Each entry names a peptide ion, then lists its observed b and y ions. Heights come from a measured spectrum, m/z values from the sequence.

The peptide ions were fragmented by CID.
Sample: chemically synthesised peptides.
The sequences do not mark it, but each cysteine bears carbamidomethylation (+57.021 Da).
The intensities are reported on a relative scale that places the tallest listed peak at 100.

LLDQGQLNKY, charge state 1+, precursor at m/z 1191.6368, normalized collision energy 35
424.219	7	y(3)
470.261	6	b(4)
527.282	4	b(5)
537.303	12	y(4)
655.341	40	b(6)
665.362	9	y(5)
722.383	36	y(6)
768.425	60	b(7)
850.442	100	y(7)
882.468	51	b(8)
965.469	78	y(8)
1010.563	76	b(9)
1078.553	9	y(9)

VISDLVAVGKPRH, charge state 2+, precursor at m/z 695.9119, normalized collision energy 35
213.160	3	b(2)
312.178	2	y(2)
382.730	1	y(7)²⁺
409.231	25	y(3)
415.219	12	b(4)
432.264	1	y(8)²⁺
488.806	10	y(9)²⁺
491.800	1	b(10)²⁺
528.303	4	b(5)
537.326	20	y(4)
540.327	4	b(11)²⁺
546.320	8	y(10)²⁺
589.836	22	y(11)²⁺
594.347	75	y(5)
618.377	39	b(12)²⁺
627.371	100	b(6)
646.378	1	y(12)²⁺
698.408	3	b(7)
764.453	54	y(7)
797.477	17	b(8)
854.498	9	b(9)
863.521	24	y(8)
976.605	6	y(9)
982.593	2	b(10)
1079.646	2	b(11)
1091.632	2	y(10)
1178.664	8	y(11)
1235.747	7	b(12)

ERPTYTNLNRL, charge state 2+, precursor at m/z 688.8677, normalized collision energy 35
286.151	11	b(2)
402.246	2	y(3)
431.706	2	b(7)²⁺
484.251	1	b(4)
488.248	2	b(8)²⁺
515.330	4	y(4)
546.296	5	y(9)²⁺
623.320	31	b(10)²⁺
624.346	100	y(10)²⁺
629.373	8	y(5)
647.315	4	b(5)
730.421	8	y(6)
748.362	2	b(6)
862.405	4	b(7)
893.484	5	y(7)
975.489	3	b(8)
994.532	2	y(8)
1089.532	3	b(9)
1091.584	47	y(9)